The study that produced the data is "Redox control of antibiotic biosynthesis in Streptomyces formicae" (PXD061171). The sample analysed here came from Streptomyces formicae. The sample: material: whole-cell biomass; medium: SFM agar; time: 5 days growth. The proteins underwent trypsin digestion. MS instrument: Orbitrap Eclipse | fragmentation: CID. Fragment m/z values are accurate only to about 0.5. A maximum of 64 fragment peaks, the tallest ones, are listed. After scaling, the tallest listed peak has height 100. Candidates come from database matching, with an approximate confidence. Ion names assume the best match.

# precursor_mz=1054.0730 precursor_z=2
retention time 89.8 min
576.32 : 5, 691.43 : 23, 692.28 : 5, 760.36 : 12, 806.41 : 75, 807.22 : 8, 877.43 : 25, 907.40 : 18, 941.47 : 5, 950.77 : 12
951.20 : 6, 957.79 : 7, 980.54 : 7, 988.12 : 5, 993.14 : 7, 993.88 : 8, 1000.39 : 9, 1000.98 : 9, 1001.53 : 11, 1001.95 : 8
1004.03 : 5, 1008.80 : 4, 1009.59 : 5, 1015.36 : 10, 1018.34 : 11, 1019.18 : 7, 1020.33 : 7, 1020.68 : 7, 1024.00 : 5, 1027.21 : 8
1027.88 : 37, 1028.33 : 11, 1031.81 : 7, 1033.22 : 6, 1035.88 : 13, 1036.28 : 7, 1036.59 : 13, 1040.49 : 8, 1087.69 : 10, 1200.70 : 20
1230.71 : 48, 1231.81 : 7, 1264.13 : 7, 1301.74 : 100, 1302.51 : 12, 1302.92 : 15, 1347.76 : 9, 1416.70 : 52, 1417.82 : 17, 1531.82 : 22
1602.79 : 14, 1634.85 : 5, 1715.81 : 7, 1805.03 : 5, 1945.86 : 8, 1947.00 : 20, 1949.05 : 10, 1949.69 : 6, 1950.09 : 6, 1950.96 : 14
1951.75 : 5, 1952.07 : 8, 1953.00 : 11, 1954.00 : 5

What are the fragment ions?
576.32 = b3, 691.43 = b4, 692.28 = b4 isotope, 760.36 = y7, 806.41 = b5, 807.22 = b5 isotope, 877.43 = b6, 907.40 = y8, 1020.68 = y9, 1087.69 = b8, 1200.70 = b9, 1230.71 = y11, 1231.81 = y11 isotope, 1301.74 = y12, 1347.76 = b10, 1416.70 = y13, 1417.82 = y13 isotope, 1531.82 = y14, 1602.79 = y15, 1634.85 = b13, 1715.81 = y16, 1805.03 = b15

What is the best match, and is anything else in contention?
(+304.21)-SLADDAPLLFTGEAVQR, secure, 99%

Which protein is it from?
Putative prolyl aminopeptidase (KY5_0794c, A0A291Q2I3), residues 318 to 334.